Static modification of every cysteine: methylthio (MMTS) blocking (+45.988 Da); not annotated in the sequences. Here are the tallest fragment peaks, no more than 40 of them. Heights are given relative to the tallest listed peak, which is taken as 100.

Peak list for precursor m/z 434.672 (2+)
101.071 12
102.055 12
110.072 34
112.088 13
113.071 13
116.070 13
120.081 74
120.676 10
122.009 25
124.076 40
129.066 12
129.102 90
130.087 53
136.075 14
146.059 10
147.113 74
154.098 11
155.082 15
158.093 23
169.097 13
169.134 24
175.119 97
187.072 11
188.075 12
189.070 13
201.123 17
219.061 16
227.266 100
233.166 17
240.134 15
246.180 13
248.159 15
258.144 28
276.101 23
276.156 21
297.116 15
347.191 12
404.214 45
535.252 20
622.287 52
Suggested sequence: CPSMGAEK
Conf.: 99%
Modified residues: only the fixed ones
Molecular formula: C33H57N9O12S3
Share of listed intensity explained: 42%
Bonds covered: 6 of 7
From protein: Glycylpeptide N-tetradecanoyltransferase 1 (NMT1, P30419)
Species: Homo sapiens
Observed mass: 867.329 Da
Order not fixed by the main ion series: C1-P2
Ions assigned: imm E (102.055); a(1) (122.009); y(1)-H2O (129.102); y(1)-NH3 (130.087); y(1) (147.113); a(2) (219.061); y(2)-H2O (258.144); internal SMG (276.101); y(2) (276.156); y(3) (347.191); y(4) (404.214); y(5) (535.252); y(6) (622.287)

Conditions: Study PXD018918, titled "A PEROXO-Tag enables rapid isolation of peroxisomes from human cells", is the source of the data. Species of origin: Homo sapiens. Recorded for this sample: strain: HEK293T; material: whole-cell lysate; extract: none (whole-cell digest); pool: Control-PEROXO and HA-PEROXO cells combined, high pH fractionated. Proteolysis: trypsin. Acquisition was done on Q Exactive HF-X.